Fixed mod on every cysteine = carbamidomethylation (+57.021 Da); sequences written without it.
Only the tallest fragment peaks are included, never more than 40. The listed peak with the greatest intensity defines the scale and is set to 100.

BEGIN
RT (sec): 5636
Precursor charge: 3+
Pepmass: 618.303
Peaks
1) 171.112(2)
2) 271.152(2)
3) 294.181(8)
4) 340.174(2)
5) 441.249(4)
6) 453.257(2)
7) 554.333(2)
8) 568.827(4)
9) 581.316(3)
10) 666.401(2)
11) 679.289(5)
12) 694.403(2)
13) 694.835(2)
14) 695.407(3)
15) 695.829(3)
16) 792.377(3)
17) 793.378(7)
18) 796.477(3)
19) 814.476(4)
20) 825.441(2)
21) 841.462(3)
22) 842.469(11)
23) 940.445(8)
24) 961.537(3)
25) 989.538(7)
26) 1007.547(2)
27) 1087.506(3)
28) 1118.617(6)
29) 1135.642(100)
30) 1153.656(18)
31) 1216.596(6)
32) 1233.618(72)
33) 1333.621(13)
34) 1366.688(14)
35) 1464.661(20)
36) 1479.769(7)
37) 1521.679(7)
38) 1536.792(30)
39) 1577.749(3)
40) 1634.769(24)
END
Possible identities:
1. DRRPS(ph)KDVEAVMIGLS (confidence 0.90)
PTMs: phosphorylation on S5; Chemical formula: C74H130N23O28PS; Matched intensity: 28%; Bond coverage: 5 of 15; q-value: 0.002; Protein: Reprimo-like protein (rprml, A0A6P6JVT1); Protein positions: 99-114; Neutral mass: 1851.887 Da
Assigned peaks: [(1536.792, "b14-H3PO4"), (1634.769, "b14"), (1464.661, "b12"), (1366.688, "b12-H3PO4"), (1333.621, "b11"), (1479.769, "b13-H3PO4"), (1577.749, "b13"), (581.316, "y11^2"), (825.441, "b15-H3PO4^2")]

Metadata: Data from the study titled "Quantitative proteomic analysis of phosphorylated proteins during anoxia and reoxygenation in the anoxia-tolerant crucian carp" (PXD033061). The material is from Carassius carassius. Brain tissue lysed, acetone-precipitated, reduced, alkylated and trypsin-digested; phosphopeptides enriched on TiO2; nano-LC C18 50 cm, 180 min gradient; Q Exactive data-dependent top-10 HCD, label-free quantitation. The proteins had been digested by trypsin. Mass spectrometer: Q Exactive.